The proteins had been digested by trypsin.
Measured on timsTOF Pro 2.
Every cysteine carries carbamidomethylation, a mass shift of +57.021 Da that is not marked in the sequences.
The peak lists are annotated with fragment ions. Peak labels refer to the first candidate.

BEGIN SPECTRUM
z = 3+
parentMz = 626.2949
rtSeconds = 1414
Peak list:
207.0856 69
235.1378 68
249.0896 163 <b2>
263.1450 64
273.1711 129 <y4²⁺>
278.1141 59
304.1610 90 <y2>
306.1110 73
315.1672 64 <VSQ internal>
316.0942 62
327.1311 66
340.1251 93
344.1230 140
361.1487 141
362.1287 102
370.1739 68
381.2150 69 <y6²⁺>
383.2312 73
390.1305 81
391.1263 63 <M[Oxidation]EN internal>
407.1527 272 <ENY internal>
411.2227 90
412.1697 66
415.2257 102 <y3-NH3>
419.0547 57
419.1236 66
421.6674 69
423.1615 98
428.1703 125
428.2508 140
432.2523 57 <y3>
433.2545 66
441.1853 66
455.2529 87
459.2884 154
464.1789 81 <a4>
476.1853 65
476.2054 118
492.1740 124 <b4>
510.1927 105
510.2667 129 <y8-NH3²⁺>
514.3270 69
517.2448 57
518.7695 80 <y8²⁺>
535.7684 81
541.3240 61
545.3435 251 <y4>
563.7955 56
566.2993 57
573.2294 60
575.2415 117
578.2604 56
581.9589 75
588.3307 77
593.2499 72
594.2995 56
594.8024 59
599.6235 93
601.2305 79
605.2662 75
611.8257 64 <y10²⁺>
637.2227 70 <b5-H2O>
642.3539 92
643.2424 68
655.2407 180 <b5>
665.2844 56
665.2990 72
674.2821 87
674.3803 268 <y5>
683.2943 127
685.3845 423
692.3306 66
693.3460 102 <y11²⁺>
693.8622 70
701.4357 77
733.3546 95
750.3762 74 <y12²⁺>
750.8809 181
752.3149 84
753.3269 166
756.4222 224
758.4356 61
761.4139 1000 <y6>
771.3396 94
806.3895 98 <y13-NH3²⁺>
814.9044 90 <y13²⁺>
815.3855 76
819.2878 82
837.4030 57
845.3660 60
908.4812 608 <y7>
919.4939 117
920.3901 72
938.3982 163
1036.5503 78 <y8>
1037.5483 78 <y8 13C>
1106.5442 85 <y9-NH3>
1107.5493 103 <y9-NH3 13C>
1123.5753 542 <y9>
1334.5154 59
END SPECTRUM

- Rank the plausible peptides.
  * TM[Oxidation]ENYVSQFSEIKER - near certain, 99%